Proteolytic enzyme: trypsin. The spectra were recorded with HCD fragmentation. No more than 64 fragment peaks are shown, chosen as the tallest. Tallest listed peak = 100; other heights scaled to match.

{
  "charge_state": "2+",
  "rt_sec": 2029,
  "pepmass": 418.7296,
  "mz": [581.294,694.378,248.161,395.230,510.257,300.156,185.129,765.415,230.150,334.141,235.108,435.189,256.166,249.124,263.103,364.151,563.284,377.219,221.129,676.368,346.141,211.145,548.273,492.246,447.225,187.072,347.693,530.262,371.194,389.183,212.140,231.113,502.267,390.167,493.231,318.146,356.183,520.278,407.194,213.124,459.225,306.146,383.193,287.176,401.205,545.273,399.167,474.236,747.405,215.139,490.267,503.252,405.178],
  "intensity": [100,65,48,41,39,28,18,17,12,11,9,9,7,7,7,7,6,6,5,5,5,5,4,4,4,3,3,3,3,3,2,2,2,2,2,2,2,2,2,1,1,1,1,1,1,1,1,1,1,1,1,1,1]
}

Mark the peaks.
248.161 y2 +TK; 395.230 y3 +F; 510.257 y4 +D; 581.294 y5 +A; 694.378 y6 +L; 347.693 y6++; 765.415 y7 +A; 256.166 b3 +AAL; 230.150 y2-H2O; 377.219 y3-H2O; 492.246 y4-H2O; 493.231 y4-NH3; 563.284 y5-H2O; 676.368 y6-H2O; 747.405 y7-H2O; 185.129 internal AL; 187.072 internal AD; 221.129 internal FT-CO; 231.113 internal FT-H2O; 235.108 internal DF-CO; 249.124 internal FT; 263.103 internal DF; 300.156 internal LAD; 334.141 internal ADF; 346.141 internal DFT-H2O; 364.151 internal DFT; 371.194 internal ALAD; 435.189 internal ADFT; 447.225 internal LADF

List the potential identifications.
AALADFTK
Match confidence: 0.99

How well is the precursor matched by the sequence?
+0.8 ppm, based on a calculated m/z of 418.7293.